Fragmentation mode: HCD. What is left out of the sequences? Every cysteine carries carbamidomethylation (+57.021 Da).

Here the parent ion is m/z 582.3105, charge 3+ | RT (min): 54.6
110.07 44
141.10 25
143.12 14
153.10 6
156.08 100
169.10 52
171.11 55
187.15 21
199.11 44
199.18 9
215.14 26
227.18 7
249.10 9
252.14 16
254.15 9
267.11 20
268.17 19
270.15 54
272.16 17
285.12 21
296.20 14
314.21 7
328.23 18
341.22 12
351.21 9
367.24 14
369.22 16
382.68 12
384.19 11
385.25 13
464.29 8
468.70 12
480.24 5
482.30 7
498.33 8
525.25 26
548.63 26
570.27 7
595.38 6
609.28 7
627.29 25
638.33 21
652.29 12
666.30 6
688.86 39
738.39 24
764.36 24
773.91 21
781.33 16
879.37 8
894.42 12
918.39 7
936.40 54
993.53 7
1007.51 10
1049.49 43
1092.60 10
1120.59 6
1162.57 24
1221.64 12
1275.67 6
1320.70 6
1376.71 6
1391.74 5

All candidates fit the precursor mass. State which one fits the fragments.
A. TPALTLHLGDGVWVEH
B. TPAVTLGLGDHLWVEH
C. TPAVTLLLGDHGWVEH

TPAVTLLLGDHGWVEH, listed as C.

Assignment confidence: near certain
Ion assignments: 156.08 [y1]; 285.12 [y2]; 384.19 [y3]; 570.27 [y4]; 627.29 [y5]; 764.36 [y6]; 382.68 [y6^2+]; 936.40 [y8]; 468.70 [y8^2+]; 1049.49 [y9]; 525.25 [y9^2+]; 1162.57 [y10]; 1275.67 [y11]; 638.33 [y11^2+]; 1376.71 [y12]; 688.86 [y12^2+]; 738.39 [y13^2+]; 773.91 [y14^2+]; 548.63 [y15^3+]; 199.11 [b2]; 270.15 [b3]; 369.22 [b4]; 267.11 [y2-18]; 609.28 [y5-18]; 918.39 [y8-18]; 252.14 [b3-18]; 351.21 [b4-18]; 171.11 [a2]; 341.22 [a4]; 141.10 [internal PA-28]; 169.10 [internal PA]; 187.15 [internal TL-28]; 199.18 [internal LL-28]; 215.14 [internal TL]; 227.18 [internal LL]; 254.15 [internal AVT-18]; 268.17 [internal PAV]; 272.16 [internal AVT]; 296.20 [internal VTL-18]; 314.21 [internal VTL]; 328.23 [internal TLL]; 385.25 [internal AVTL]; 480.24 [internal HGWV]; 482.30 [internal PAVTL]; 595.38 [internal PAVTLL]; 110.07 [imm. H]